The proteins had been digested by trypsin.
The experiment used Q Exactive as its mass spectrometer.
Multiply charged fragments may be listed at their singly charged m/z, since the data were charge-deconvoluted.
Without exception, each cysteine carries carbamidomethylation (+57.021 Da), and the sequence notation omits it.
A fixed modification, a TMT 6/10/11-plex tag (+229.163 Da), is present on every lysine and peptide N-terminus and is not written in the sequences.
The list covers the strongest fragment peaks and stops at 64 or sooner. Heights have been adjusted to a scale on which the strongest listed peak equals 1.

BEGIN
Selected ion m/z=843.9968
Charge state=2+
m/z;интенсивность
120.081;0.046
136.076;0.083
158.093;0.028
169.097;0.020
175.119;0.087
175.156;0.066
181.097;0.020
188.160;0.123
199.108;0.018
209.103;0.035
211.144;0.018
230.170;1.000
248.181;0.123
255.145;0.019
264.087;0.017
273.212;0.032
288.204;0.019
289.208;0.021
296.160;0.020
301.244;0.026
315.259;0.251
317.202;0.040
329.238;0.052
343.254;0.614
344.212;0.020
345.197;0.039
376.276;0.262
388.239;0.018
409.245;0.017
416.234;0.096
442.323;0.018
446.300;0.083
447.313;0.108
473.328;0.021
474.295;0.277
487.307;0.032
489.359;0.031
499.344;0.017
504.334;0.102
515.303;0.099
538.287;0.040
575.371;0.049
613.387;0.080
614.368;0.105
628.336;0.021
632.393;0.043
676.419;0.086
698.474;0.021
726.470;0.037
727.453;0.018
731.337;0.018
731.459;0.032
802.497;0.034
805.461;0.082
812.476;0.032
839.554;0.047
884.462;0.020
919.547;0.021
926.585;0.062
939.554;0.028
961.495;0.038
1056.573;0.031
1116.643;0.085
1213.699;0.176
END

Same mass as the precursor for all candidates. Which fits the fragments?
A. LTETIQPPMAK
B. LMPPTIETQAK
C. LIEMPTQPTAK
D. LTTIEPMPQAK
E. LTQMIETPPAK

It's B: LMPPTIETQAK. Per candidate, the matched b and y ions number 3 for A, 9 for B, 3 for C, 4 for D and 3 for E.

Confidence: 99%
Annotation: 230.170 (whole tag), 296.160 (int(PPT)), 315.259 (a1), 343.254 (b1), 376.276 (y1), 409.245 (int(PPTI)), 446.300 (a2), 447.313 (y2), 474.295 (b2), 538.287 (int(PPTIE)), 575.371 (y3), 676.419 (y4), 805.461 (y5), 1116.643 (y8), 1213.699 (y9)